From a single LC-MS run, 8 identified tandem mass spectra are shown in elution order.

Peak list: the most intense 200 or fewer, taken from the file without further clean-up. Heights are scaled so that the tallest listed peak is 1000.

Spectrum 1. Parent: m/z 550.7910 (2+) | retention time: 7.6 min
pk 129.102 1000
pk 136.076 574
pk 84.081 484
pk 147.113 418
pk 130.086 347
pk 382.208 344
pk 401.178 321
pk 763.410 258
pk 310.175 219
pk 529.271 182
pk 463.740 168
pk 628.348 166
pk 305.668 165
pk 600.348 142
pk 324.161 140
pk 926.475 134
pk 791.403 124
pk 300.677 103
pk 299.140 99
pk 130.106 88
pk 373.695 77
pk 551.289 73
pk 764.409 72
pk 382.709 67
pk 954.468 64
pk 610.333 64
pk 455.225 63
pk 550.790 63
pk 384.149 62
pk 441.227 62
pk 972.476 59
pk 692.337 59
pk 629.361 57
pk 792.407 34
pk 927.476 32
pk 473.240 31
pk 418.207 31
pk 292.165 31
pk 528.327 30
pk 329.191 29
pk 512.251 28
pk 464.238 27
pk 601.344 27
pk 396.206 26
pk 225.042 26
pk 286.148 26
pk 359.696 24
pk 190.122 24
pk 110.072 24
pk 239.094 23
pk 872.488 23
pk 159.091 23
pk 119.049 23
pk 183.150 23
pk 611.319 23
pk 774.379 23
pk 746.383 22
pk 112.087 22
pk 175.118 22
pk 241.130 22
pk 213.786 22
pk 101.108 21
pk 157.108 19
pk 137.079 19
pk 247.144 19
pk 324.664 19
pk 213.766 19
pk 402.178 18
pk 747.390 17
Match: REDKVYYK
Confidence: very strong
Competing matches: none in contention
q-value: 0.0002 | From protein: Large ribosomal subunit protein uL13 (rplM, N0B4W7) | Residues: 69-76 | Observed mass: 1099.567 Da
Peaks accounted for:
84.081  K-NH3 immonium
101.108  K immonium
112.087  R-NH3 immonium
129.102  y1-H2O
130.086  y1-NH3
130.106  y1-H2O M+1
136.076  Y immonium
137.079  Y immonium M+1
147.113  y1
286.148  b2
292.165  y2-H2O
305.668  b5-H2O++
310.175  y2
384.149  b3-NH3
396.206  b6++
401.178  b3
402.178  b3 M+1
455.225  y3-H2O
473.240  y3
512.251  b4-NH3
529.271  b4
550.790  precursor++
551.289  precursor++ M+1
600.348  a5
610.333  b5-H2O
611.319  b5-NH3
628.348  b5
763.410  a6
764.409  a6 M+1
774.379  b6-NH3
791.403  b6
792.407  b6 M+1
926.475  a7
927.476  a7 M+1
954.468  b7

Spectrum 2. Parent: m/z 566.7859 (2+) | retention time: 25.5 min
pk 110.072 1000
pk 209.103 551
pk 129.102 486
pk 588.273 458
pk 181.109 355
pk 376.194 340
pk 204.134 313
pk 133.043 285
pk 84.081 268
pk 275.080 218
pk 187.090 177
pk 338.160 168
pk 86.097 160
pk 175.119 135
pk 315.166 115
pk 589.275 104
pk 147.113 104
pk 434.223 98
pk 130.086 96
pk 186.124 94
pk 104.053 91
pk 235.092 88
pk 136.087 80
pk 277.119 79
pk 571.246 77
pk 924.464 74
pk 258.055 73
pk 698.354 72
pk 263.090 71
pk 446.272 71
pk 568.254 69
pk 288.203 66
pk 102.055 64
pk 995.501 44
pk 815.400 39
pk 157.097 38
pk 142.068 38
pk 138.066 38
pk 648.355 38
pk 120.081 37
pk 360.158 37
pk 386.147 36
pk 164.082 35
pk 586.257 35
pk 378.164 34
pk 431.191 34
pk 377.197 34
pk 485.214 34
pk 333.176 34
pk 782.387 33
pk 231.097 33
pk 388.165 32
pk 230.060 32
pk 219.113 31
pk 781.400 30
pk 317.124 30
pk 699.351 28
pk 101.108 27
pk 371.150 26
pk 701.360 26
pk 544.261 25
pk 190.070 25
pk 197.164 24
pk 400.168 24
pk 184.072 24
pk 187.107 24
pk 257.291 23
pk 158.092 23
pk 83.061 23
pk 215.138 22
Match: HAFETLTEGK
Confidence: very strong
Competing matches: none in contention
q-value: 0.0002 | From protein: Lysine--tRNA ligase (lysS, A0A1I7MXR0) | Residues: 71-80 | Observed mass: 1131.557 Da
Peaks accounted for:
84.081  K-NH3 immonium
86.097  L/I immonium
101.108  K immonium
102.055  E immonium
110.072  H immonium
120.081  F immonium
129.102  y1-H2O
130.086  y1-NH3
147.113  y1
181.109  a2
186.124  y2-H2O
187.107  y2-NH3
204.134  y2
209.103  b2
215.138  int. TL
219.113  int. AF
231.097  int. ET
277.119  int. FE
315.166  y3-H2O
333.176  y3
338.160  b3-H2O
360.158  int. FET-H2O
378.164  int. FET
434.223  y4
485.214  b4
586.257  b5
648.355  y6
782.387  b7-H2O
924.464  y8
995.501  y9

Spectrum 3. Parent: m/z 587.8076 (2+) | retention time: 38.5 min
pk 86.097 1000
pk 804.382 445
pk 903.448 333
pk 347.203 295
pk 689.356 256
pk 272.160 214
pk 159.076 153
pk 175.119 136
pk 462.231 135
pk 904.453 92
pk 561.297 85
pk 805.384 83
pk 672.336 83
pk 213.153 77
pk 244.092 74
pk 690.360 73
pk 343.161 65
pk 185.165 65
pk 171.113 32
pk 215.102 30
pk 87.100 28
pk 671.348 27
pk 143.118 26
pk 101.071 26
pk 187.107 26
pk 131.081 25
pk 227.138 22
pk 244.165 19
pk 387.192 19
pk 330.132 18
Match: TGIVDQVDATR
Confidence: very strong
Competing matches: none in contention
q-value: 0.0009 | From protein: DNA-directed RNA polymerase subunit beta (rpoB, A0A1I7NCW8) | Residues: 730-740 | Observed mass: 1173.601 Da
Peaks accounted for:
86.097  L/I immonium
87.100  L/I immonium M+1
101.071  Q immonium
131.081  a2
143.118  int. GI-CO
159.076  b2
171.113  int. GI
175.119  y1
187.107  int. VD-CO
215.102  int. VD
244.092  int. DQ
244.165  a3
272.160  b3
343.161  int. VDQ
347.203  y3
462.231  y4
561.297  y5
671.348  y6-H2O
672.336  y6-NH3
689.356  y6
690.360  y6 M+1
804.382  y7
805.384  y7 M+1
903.448  y8
904.453  y8 M+1

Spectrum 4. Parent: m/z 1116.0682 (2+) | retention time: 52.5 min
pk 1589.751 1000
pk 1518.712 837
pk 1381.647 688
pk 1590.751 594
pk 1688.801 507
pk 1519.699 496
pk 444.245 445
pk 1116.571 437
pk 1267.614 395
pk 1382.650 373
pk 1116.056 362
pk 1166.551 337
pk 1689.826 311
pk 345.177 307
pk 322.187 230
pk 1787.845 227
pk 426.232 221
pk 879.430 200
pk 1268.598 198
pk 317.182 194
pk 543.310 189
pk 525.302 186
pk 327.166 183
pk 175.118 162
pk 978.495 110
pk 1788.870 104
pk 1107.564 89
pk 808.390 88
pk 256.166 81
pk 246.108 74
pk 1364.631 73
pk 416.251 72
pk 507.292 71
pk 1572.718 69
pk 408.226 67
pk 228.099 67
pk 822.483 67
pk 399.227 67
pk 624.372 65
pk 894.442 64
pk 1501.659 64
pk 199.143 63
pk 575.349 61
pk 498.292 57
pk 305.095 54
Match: STGVVVVAHNTGMVAAQSAEFR
Confidence: very strong
Competing matches: none in contention
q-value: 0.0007 | Observed mass: 2230.122 Da
Peaks accounted for:
175.118  y1
199.143  int. VV
228.099  b3-H2O
246.108  b3
256.166  int. GVV
317.182  a4
322.187  y2
327.166  b4-H2O
345.177  b4
416.251  a5
426.232  b5-H2O
444.245  b5
525.302  b6-H2O
543.310  b6
624.372  b7-H2O
808.390  y7
879.430  y8
894.442  y17++
978.495  y9
1107.564  precursor-NH3++
1116.056  precursor++
1166.551  y11
1267.614  y12
1364.631  y13-NH3
1381.647  y13
1382.650  y13 M+1
1501.659  y14-NH3
1518.712  y14
1572.718  y15-NH3
1589.751  y15
1590.751  y15 M+1
1688.801  y16

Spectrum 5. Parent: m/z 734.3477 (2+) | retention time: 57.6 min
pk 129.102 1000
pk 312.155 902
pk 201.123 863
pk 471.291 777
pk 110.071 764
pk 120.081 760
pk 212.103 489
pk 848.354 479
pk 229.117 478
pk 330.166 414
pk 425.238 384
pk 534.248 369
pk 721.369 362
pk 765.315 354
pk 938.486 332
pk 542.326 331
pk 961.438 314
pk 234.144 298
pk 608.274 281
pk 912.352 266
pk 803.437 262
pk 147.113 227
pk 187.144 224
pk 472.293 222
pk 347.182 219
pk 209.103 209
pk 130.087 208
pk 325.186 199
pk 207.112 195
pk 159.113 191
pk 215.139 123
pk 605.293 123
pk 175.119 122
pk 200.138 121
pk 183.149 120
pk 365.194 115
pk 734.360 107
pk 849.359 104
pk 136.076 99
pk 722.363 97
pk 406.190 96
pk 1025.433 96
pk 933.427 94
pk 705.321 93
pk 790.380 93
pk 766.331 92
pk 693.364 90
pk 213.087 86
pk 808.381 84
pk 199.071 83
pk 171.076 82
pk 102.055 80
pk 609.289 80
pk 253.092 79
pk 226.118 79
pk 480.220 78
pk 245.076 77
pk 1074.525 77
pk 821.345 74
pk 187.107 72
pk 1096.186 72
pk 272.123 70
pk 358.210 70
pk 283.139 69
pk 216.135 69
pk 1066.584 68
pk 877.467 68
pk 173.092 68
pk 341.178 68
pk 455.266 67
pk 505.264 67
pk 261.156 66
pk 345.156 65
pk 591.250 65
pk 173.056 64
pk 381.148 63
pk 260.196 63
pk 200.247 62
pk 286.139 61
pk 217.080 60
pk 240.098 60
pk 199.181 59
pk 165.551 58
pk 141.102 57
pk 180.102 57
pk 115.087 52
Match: DLTLIM[Oxidation]C[Carbamidomethyl]AGAGDSK
Confidence: very strong
Competing matches: none in contention
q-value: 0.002 | Observed mass: 1466.681 Da
Peaks accounted for:
129.102  y1-H2O
130.087  y1-NH3
147.113  y1
201.123  a2
216.135  y2-H2O
229.117  b2
234.144  y2
312.155  b3-H2O
330.166  b3
406.190  y4
425.238  b4-H2O
534.248  y6
605.293  y7
765.315  y8
848.354  y9-CH4SO
849.359  y9-CH4SO M+1
912.352  y9
961.438  y10-CH4SO
1025.433  y10
1074.525  y11-CH4SO

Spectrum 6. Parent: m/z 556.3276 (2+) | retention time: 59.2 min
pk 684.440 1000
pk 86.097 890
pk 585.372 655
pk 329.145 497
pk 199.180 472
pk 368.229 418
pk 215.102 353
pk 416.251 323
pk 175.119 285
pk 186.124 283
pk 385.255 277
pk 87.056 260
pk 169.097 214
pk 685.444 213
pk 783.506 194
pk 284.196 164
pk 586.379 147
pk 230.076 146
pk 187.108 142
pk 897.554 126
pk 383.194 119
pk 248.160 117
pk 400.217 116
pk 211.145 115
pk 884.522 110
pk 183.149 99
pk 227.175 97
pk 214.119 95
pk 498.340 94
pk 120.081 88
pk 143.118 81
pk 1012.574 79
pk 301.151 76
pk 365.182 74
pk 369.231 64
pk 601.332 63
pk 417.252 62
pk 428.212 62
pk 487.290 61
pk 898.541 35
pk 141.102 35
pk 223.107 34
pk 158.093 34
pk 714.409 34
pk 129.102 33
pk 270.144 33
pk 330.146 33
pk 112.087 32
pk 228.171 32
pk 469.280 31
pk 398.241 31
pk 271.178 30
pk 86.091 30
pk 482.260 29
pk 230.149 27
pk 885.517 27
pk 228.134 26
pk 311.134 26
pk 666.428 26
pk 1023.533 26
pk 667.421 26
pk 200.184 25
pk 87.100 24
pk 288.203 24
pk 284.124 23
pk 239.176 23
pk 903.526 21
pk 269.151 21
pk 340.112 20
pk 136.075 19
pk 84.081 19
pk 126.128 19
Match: VDNVVSLPLR
Confidence: very strong
Competing matches: none in contention
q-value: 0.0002 | Observed mass: 1110.641 Da
Peaks accounted for:
86.097  L/I immonium
87.056  N immonium
87.100  L/I immonium M+1
112.087  R-NH3 immonium
158.093  y1-NH3
175.119  y1
183.149  int. LP-CO
186.124  int. NV-CO
187.108  a2
211.145  int. LP
214.119  int. NV
215.102  b2
230.076  int. DN
271.178  y2-NH3
288.203  y2
301.151  a3
311.134  b3-H2O
329.145  b3
330.146  b3 M+1
368.229  y3-NH3
369.231  y3-NH3 M+1
385.255  y3
400.217  a4
428.212  b4
498.340  y4
585.372  y5
586.379  y5 M+1
666.428  y6-H2O
684.440  y6
685.444  y6 M+1
783.506  y7
897.554  y8
1012.574  y9
Likely also present: IIGLLNAPATK/2 at m/z 555.85, with b2 227.175, y2 248.160, b3 284.196, y4 416.251, y5 487.290, y6 601.332, y7 714.409, y9 884.522

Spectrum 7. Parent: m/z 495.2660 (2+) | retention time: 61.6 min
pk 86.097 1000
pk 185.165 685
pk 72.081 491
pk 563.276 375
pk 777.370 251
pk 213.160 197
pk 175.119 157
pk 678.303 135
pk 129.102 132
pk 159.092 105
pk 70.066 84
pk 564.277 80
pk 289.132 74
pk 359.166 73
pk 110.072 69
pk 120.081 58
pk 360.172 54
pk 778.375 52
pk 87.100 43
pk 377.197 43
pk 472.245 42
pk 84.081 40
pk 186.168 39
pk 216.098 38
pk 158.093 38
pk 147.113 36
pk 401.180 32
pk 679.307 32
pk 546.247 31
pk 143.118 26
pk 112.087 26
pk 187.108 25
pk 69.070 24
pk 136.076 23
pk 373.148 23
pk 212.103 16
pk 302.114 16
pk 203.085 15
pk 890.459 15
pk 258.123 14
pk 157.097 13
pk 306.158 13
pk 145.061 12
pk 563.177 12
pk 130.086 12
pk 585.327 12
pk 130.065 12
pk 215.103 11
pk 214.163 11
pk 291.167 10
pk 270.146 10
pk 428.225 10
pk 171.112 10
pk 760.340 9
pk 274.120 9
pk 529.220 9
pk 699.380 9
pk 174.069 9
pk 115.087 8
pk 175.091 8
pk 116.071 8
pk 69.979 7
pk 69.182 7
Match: IVVDWAMR
Confidence: very strong
Competing matches: none in contention
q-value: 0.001 | From protein: Ferrochelatase (hemH, A0A1I7MWB5) | Residues: 122-129 | Observed mass: 988.517 Da
Peaks accounted for:
72.081  V immonium
86.097  L/I immonium
87.100  L/I immonium M+1
112.087  R-NH3 immonium
158.093  y1-NH3
159.092  W immonium
175.091  int. AM-CO
175.119  y1
185.165  a2
186.168  a2 M+1
187.108  int. VD-CO
203.085  int. AM
213.160  b2
214.163  b2 M+1
215.103  int. VD
258.123  int. WA
274.120  int. DW-CO
289.132  y2-NH3
302.114  int. DW
306.158  y2
373.148  int. DWA
377.197  y3
401.180  int. VDW
546.247  y4-NH3
563.276  y4
564.277  y4 M+1
678.303  y5
679.307  y5 M+1
760.340  y6-NH3
777.370  y6
778.375  y6 M+1

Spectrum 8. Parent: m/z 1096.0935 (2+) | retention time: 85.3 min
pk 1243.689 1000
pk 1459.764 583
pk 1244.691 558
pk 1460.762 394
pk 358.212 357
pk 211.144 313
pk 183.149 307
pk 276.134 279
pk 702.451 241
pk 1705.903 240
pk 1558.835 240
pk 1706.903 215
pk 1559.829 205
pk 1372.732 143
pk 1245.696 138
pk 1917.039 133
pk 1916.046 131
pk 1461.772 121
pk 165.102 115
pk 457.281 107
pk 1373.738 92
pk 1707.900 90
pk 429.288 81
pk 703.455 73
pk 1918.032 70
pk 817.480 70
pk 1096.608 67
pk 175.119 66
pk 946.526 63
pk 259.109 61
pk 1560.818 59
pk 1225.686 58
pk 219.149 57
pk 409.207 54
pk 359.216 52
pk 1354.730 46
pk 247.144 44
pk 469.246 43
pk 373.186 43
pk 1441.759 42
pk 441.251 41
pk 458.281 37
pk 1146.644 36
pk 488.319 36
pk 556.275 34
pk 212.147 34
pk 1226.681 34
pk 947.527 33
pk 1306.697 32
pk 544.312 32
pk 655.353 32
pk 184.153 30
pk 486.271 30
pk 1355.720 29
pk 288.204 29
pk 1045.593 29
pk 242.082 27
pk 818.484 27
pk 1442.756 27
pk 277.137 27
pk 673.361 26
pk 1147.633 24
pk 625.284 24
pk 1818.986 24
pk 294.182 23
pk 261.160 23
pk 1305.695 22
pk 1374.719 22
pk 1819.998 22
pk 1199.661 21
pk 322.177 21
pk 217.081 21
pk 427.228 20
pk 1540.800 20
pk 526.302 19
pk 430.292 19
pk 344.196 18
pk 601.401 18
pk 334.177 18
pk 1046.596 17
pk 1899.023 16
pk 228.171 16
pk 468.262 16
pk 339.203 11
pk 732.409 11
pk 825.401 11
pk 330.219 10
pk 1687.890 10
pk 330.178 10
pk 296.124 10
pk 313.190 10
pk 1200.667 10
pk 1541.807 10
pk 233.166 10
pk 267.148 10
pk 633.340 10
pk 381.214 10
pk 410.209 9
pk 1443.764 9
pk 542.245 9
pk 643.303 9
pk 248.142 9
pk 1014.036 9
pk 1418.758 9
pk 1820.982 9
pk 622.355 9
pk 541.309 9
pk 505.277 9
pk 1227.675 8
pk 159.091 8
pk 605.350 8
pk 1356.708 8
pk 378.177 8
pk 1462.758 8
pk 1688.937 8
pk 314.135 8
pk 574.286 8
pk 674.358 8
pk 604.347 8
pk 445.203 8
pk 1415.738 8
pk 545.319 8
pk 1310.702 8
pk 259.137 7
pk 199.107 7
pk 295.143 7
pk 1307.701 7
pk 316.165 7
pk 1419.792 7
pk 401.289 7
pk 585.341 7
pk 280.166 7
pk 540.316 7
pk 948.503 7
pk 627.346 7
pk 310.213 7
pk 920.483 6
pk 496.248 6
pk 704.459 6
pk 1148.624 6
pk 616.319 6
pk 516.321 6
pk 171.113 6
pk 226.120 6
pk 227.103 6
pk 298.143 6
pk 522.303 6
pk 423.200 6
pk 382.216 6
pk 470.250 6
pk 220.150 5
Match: FQPIFVSEPTVEDTISILR
Confidence: strong
Competing matches: none in contention
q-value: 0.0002 | From protein: Chaperone protein ClpB (clpB, N0BHX2) | Residues: 334-352 | Observed mass: 2190.172 Da
Peaks accounted for:
171.113  int. PT-CO
175.119  y1
183.149  int. PI-CO
184.153  int. PI-CO M+1
199.107  int. PT
211.144  int. PI
212.147  int. PI M+1
217.081  int. SE
219.149  int. FV-CO
220.150  int. FV-CO M+1
226.120  int. QP
227.103  int. EP
233.166  int. IF-CO
247.144  int. FV
248.142  a2
259.109  b2-NH3
261.160  int. IF
276.134  b2
277.137  b2 M+1
288.204  y2
296.124  int. SEP-H2O
314.135  int. SEP
316.165  int. FVS-H2O
334.177  int. FVS
339.203  int. QPI
358.212  int. PIF
359.216  int. PIF M+1
373.186  b3
401.289  y3
457.281  int. PIFV
458.281  int. PIFV M+1
468.262  b4-H2O
469.246  b4-NH3
470.250  b4-NH3 M+1
486.271  b4
488.319  y4
542.245  int. PTVED
544.312  int. PIFVS
545.319  int. PIFVS M+1
601.401  y5
616.319  b5-NH3
633.340  b5
702.451  y6
703.455  y6 M+1
704.459  y6 M+2
732.409  b6
817.480  y7
818.484  y7 M+1
946.526  y8
947.527  y8 M+1
1014.036  y18-NH3++
1045.593  y9
1046.596  y9 M+1
1146.644  y10
1225.686  y11-H2O
1226.681  y11-H2O M+1
1227.675  y11-H2O M+2
1243.689  y11
1244.691  y11 M+1
1245.696  y11 M+2
1354.730  y12-H2O
1372.732  y12
1373.738  y12 M+1
1441.759  y13-H2O
1442.756  y13-H2O M+1
1443.764  y13-H2O M+2
1459.764  y13
1460.762  y13 M+1
1461.772  y13 M+2
1558.835  y14
1559.829  y14 M+1
1687.890  y15-H2O
1705.903  y15
1706.903  y15 M+1
1707.900  y15 M+2
1818.986  y16
1819.998  y16 M+1
1899.023  y17-NH3
1916.046  y17
1917.039  y17 M+1
1918.032  y17 M+2

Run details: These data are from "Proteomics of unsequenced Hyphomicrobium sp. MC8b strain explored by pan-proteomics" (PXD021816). Organism(s): Hyphomicrobium sp. MC8b. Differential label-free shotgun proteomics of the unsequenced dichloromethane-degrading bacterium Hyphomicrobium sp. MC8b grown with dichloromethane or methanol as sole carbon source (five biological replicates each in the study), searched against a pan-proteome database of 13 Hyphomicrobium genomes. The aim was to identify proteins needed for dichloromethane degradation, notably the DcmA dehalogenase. The sample: strain: MC8b; material: cells; medium: mineral minimal medium; time: exponential phase; genome: PRJEB40967. Proteins were digested with trypsin. These spectra were measured on Q Exactive HF.